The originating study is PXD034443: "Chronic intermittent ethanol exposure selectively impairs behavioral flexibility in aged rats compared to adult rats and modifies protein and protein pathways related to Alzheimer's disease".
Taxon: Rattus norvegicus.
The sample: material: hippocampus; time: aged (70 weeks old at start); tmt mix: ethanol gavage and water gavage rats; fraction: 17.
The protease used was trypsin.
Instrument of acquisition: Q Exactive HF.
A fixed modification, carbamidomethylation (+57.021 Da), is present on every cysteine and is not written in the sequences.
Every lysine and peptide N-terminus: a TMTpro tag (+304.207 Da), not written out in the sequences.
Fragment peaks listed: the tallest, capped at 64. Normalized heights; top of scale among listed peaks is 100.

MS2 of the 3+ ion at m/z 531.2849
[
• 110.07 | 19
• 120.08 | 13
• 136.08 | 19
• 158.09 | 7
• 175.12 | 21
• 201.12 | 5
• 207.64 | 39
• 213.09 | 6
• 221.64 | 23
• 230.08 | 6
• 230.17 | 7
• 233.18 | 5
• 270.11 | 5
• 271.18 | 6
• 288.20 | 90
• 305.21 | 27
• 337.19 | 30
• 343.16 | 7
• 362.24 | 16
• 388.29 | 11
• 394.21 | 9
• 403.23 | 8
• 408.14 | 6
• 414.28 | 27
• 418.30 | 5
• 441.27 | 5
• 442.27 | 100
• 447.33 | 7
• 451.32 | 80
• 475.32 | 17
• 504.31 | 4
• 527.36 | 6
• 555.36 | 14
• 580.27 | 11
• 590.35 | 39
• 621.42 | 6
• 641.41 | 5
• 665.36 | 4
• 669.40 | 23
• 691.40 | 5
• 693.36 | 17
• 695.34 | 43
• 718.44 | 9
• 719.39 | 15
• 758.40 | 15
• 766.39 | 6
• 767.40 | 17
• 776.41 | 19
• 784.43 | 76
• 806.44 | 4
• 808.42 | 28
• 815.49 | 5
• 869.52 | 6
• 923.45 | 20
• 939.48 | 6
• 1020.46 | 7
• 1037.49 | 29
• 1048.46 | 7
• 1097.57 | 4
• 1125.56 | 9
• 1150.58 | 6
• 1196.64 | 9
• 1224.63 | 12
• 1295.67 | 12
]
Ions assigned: 175.12 is y1, 288.20 is y2, 403.23 is y3, 695.34 is y5, 808.42 is y6, 923.45 is y7, 1037.49 is y8, 1150.58 is y9, 442.27 is b1, 221.64 is b1++, 555.36 is b2, 669.40 is b3, 784.43 is b4, 158.09 is y1-NH3, 271.18 is y2-NH3, 1020.46 is y8-NH3, 767.40 is b4-NH3, 414.28 is a1, 527.36 is a2, 641.41 is a3, 230.08 is ND internal, 343.16 is IND internal, 408.14 is YED internal, 110.07 is imm. H, 136.08 is imm. Y, 305.21 is whole tag
Likeliest peptide: HINDLYEDLR
Confidence in the match: 99%
PTMs: only the fixed ones
Calculated monoisotopic mass: 1590.8327 Da
Protein match: Microtubule-actin cross-linking factor 1 (Macf1, D3ZHV2)
Protein positions: 98-107
Organism: Rattus norvegicus
Residues the ladder does not order: Y6-E7